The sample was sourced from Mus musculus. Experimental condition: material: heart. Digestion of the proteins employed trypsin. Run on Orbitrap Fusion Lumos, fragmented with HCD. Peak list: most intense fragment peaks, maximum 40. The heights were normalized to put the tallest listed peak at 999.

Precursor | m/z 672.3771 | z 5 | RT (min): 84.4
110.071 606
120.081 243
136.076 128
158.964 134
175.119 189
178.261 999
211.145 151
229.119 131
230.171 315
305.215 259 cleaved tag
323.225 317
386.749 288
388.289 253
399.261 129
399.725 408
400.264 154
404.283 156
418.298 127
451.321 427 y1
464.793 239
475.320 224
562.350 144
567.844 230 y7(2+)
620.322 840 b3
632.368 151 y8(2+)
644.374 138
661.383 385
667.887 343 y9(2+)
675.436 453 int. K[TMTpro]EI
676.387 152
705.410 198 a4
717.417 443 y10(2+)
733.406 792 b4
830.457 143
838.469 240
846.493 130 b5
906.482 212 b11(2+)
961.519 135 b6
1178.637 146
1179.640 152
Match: [TMTpro]-EEGIIDSSDK[TMTpro]EIVAEAERLDVK[TMTpro] - 0.99
Chemical formula: C127[13C]21H248N30[15N]6O50; Calculated mass: 3356.8497 Da; Mass error: -0.2 ppm; Bond coverage: 10 of 21; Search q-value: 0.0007; Taxon: Mus musculus